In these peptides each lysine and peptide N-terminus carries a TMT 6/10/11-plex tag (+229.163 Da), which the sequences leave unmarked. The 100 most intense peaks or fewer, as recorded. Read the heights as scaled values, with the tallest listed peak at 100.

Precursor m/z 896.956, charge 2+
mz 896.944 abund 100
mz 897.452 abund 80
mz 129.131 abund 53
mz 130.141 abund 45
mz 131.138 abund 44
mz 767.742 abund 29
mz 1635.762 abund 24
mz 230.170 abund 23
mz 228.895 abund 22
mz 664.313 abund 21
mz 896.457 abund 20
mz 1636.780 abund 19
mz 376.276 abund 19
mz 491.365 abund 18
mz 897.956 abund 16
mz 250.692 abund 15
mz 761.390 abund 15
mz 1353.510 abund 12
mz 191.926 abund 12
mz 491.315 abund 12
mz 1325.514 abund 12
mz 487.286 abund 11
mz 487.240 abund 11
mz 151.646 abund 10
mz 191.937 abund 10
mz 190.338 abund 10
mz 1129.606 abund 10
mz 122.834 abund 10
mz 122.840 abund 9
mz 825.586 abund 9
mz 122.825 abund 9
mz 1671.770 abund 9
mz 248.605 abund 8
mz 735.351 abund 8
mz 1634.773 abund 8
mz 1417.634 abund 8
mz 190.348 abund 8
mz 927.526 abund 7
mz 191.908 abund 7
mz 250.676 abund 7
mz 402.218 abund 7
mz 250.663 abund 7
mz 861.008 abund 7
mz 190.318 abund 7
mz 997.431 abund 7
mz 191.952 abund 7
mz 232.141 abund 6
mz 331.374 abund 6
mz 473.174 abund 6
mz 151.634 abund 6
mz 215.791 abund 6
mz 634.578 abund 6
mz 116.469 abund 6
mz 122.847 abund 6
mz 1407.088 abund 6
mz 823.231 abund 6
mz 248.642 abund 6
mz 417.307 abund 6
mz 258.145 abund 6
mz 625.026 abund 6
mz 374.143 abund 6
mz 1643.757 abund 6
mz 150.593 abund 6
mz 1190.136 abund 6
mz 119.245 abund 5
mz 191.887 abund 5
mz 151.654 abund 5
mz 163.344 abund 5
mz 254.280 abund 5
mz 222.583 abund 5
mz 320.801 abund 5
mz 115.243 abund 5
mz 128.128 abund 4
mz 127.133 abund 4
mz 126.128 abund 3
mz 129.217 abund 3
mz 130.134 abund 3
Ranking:
* GDFDAMMSGYLK 90%
Modified residues: only the fixed ones | Molecular formula: C74[13C]8H127N15[15N]2O23S2 | Calculated monoisotopic mass: 1791.8941 Da | Neutral mass: 1791.897 Da
Ion assignments: [(129.131, "tag reporter"), (130.141, "tag reporter"), (131.138, "tag reporter"), (230.170, "tag ion"), (664.313, "b4"), (376.276, "y1"), (735.351, "b5"), (1417.634, "b11"), (927.526, "y6"), (402.218, "b2"), (997.431, "b7"), (128.128, "tag reporter"), (127.133, "tag reporter"), (126.128, "tag reporter"), (130.134, "tag reporter")]

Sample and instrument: Source organism: Lacticaseibacillus rhamnosus. Sample details: strain: BS-Pro-8 (KCTC 15876BP); material: bacterial vesicles (extracellular vesicles and cell-derived vesicles, pooled); method: TMT 6-plex, nano-LC C18, Orbitrap Exploris 480; tmt channels: extracellular vesicles and cell-derived vesicles. The proteins were cleaved with trypsin. Tandem mass spectra were obtained by HCD.